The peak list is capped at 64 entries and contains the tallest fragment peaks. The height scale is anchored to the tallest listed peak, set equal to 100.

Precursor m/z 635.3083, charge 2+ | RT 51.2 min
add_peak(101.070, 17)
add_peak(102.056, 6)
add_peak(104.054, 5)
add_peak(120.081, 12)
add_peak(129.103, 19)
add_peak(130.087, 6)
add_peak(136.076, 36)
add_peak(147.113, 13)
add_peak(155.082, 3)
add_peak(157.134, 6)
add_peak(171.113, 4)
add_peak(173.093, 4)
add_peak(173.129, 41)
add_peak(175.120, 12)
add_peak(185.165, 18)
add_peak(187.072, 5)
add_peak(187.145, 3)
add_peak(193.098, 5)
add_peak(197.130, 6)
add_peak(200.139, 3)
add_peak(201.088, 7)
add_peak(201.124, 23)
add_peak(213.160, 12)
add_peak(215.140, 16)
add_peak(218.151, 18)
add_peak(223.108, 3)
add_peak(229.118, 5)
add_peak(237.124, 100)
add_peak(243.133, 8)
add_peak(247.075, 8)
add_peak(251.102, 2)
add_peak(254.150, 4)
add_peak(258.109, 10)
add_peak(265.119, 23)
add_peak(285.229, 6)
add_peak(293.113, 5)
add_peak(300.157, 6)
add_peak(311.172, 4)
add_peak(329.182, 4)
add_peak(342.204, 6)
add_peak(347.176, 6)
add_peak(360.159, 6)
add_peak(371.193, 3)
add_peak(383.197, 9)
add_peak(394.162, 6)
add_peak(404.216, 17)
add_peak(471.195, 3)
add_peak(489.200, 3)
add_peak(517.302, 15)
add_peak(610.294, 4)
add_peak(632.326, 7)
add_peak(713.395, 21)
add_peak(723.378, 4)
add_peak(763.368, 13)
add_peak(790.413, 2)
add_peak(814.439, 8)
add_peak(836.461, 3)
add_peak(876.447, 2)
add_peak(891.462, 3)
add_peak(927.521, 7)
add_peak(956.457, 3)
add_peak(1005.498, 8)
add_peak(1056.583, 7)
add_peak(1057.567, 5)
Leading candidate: TYEIMDIGEAK
How sure: high
Mods: none
Elemental formula: C55H88N12O20S
Monoisotopic mass: 1268.5959 Da
Intensity explained: 63%
Cleavages seen: 8 of 10
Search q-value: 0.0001
Assigned peaks: 102.056 (imm. E), 104.054 (imm. M), 129.103 (y1-H2O+), 130.087 (y1-NH3+), 136.076 (imm. Y), 147.113 (y1+), 171.113 (internal IG), 173.093 (internal EA-CO), 187.072 (internal GE), 200.139 (y2-H2O+), 201.088 (internal EA), 201.124 (y2-NH3+), 215.140 (internal EI-CO), 218.151 (y2+), 229.118 (internal DI), 237.124 (a2+), 243.133 (internal EI), 247.075 (internal MD), 258.109 (internal GEA), 265.119 (b2+), 293.113 (internal YE), 300.157 (internal IGE), 329.182 (y3-H2O+), 360.159 (internal IMD), 371.193 (internal IGEA), 394.162 (b3+), 404.216 (y4+), 489.200 (internal EIMD), 517.302 (y5+), 632.326 (y6+), 763.368 (y7+), 876.447 (y8+), 1005.498 (y9+)

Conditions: Protease for the digest: trypsin. Recorded on Q Exactive.